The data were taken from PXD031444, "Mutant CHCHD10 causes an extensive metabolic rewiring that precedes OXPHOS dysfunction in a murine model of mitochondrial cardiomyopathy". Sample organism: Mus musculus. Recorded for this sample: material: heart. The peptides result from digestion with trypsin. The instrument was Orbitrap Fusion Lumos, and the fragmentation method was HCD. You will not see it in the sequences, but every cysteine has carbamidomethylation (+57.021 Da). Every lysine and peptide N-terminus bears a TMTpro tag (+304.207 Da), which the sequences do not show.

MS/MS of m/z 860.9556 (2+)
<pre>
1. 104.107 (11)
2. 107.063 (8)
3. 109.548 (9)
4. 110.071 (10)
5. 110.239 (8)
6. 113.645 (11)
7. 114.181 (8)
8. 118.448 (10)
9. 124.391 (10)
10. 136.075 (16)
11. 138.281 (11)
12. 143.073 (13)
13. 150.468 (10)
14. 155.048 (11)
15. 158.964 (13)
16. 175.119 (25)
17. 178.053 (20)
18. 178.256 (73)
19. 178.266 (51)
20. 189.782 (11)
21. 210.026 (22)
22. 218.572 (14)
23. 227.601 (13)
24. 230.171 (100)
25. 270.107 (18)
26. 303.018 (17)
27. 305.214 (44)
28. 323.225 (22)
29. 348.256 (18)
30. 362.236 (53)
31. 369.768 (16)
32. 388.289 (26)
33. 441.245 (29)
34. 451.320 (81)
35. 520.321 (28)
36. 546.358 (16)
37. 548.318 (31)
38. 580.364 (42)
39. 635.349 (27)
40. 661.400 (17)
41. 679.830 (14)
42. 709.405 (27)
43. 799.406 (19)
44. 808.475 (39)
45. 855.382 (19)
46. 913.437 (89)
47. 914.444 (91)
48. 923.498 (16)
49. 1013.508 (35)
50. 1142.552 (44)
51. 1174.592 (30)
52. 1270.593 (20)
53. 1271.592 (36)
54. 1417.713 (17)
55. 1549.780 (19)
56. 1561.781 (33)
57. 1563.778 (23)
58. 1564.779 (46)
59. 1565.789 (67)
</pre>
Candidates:
  GWSYDVEEK [99%]
Modified residues: only the fixed ones | Calculated monoisotopic mass: 1719.8965 Da | Mass error: +0.1 ppm | Bond coverage: 8 of 8 | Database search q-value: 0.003 | Protein's organism: Mus musculus | Observed mass: 1719.897 Da | Specificity: one end was not made by the enzyme
Annotation:
136.08 Imm-Y
305.21 tag ion
362.24 b1+
451.32 y1+
520.32 a2+
548.32 b2+
580.36 y2+
635.35 b3+
709.41 y3+
808.48 y4+
913.44 b5+
914.44 b5+ isotope
923.50 y5+
1270.59 b8+